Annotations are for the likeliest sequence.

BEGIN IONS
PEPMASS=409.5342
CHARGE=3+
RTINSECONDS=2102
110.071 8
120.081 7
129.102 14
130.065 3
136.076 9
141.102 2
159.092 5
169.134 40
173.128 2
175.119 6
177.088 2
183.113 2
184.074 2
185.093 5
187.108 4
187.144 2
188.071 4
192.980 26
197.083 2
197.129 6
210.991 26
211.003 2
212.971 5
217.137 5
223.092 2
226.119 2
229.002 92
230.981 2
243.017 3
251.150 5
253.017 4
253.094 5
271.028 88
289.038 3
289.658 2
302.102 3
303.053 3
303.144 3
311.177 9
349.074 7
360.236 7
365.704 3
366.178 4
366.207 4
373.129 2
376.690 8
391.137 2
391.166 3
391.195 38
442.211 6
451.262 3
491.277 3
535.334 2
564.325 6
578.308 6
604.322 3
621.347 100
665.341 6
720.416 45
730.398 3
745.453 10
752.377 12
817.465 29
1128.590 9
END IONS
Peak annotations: y1 175.12; y3 360.24; y4 491.28; y5 578.31; y5++ 289.66; y6 665.34; y7 752.38; y7++ 376.69; y8++ 442.21
Rank 1: ETIMSSSMGKR
Assignment confidence: good, 90%
Lower-ranked matches: none
Mods: none; Mass error: +1.0 ppm; Explained intensity: 8%; Cleavages seen: 7 of 10; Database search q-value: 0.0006; Organism: Homo sapiens; Measured neutral mass: 1225.581 Da

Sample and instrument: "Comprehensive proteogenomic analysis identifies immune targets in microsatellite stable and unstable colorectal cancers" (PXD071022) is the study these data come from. organism=Homo sapiens. Experimental condition: material: primary tumor tissue (colon); clinical group: colorectal adenocarcinoma; extract: HLA class I peptides (W6/32 immunoprecipitation). The spectra come from peptides that were not subjected to protease digestion. Note that the instrument was Orbitrap Ascend.